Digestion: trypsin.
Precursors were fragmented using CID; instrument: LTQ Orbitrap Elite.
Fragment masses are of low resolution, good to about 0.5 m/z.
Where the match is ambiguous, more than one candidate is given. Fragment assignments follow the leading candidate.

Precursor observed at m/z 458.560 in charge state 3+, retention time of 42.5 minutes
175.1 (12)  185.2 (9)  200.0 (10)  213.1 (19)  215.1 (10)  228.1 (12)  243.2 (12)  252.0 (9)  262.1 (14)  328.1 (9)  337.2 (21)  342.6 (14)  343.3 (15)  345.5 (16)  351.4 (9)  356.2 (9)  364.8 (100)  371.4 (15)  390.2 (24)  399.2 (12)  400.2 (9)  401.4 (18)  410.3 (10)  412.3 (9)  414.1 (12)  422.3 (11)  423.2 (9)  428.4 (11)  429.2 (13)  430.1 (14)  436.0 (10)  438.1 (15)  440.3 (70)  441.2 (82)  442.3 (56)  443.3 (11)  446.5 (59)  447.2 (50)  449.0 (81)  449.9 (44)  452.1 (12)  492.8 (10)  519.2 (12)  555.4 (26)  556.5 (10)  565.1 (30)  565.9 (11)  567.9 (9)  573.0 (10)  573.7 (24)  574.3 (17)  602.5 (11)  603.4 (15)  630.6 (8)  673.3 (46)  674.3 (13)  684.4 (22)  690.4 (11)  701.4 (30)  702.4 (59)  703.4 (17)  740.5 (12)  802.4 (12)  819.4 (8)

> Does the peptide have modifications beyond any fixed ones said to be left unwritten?
No, none to report.

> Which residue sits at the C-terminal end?
Residue: lysine (K).

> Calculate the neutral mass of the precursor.
Applying (m/z − 1.00728) × 3 yields 1372.658 Da.

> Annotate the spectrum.
y5 at 519.2, y7 at 673.3, y7(2+) at 337.2, y12(2+) at 630.6, b3 at 343.3, b4 at 440.3, b6 at 701.4, b6(2+) at 351.4, b8(2+) at 428.4, b11(2+) at 565.1, y7 iso1 at 674.3

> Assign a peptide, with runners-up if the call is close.
NEVPNFGPGDTVK 95%